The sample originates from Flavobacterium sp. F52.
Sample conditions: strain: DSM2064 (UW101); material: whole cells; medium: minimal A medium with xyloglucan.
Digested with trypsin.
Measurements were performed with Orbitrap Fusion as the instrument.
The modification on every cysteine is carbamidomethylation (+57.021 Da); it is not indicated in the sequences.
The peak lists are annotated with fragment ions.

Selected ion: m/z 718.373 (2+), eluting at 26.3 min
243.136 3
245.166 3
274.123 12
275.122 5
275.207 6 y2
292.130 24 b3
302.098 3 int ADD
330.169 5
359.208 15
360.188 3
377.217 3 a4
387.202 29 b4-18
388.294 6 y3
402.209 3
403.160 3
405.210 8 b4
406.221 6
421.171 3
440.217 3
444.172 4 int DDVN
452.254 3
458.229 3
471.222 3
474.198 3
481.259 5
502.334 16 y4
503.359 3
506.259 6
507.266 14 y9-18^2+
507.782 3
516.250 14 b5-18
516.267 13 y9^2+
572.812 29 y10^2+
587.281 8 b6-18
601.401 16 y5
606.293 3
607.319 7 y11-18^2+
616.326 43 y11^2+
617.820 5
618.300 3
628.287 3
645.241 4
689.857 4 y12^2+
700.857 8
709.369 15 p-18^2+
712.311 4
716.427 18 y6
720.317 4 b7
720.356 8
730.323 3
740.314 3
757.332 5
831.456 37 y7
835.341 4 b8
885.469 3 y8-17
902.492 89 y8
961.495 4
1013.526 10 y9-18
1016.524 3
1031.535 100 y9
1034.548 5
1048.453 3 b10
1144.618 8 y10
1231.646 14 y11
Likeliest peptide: GFSIEADDVNLKK
Chance of being right: 0.99
Next best: none close
Mods: none
Formula: C63H102N16O22
Calculated mass: 1434.7355 Da
Intensity explained: 78%
Bonds covered: 11 of 12
Measured neutral mass: 1434.731 Da